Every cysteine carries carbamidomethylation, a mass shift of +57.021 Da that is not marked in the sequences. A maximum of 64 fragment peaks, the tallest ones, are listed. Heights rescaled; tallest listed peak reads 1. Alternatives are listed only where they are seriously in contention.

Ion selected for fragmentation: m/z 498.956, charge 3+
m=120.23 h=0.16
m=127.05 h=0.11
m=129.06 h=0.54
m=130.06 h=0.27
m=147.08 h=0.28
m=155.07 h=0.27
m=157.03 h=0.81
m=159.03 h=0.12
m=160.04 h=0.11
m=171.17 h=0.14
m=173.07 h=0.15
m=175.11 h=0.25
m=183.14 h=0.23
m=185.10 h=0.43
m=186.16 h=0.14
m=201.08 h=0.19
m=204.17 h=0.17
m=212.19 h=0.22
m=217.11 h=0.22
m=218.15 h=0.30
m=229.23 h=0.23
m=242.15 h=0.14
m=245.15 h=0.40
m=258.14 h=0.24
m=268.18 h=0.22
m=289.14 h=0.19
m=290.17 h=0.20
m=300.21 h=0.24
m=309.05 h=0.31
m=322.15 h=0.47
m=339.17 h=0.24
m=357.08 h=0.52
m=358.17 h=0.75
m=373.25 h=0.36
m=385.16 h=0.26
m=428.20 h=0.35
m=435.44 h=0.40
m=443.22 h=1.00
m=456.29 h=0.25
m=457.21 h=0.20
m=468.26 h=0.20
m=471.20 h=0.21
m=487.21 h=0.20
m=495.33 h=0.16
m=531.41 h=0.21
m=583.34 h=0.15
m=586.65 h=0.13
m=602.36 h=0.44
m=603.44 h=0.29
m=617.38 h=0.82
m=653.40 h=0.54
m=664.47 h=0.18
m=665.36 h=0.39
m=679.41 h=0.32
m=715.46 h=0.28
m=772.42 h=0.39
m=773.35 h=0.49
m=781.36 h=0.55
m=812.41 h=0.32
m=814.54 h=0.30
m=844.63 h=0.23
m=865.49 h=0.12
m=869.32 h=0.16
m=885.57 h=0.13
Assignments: y1 (147.08) | y2 (218.15) | y3 (289.14) | y5 (531.41) | y6 (602.36) | y7 (715.46) | y7++ (358.17) | y8 (772.42) | y9++ (435.44) | b2 (157.03) | b4 (357.08) | b5 (456.29) | y2-NH3 (201.08) | b4-H2O (339.17) | a2 or y1-H2O (129.06)
Peptide call: VGAEVIGPGLAELAAK [0.99]
Modified residues: none; Molecular formula: C67H115N17O21; Calculated monoisotopic mass: 1493.8453 Da; Explained intensity: 30%; Source protein: Adenosylmethionine--8-amino-7-oxononanoate transaminase (MSMEG_2450, A0QV52); Position in protein: 355-370; Observed mass: 1493.846 Da

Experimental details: Organism: Mycolicibacterium smegmatis. Experimental condition: material: whole cells; medium: Middlebrook 7H9; time: mid-exponential phase (OD600 0.8); genotype: nagA deletion mutant. Cleavage enzyme: trypsin. These spectra were measured on Orbitrap Fusion. Low-resolution MS/MS; allow 0.5 m/z on fragment masses.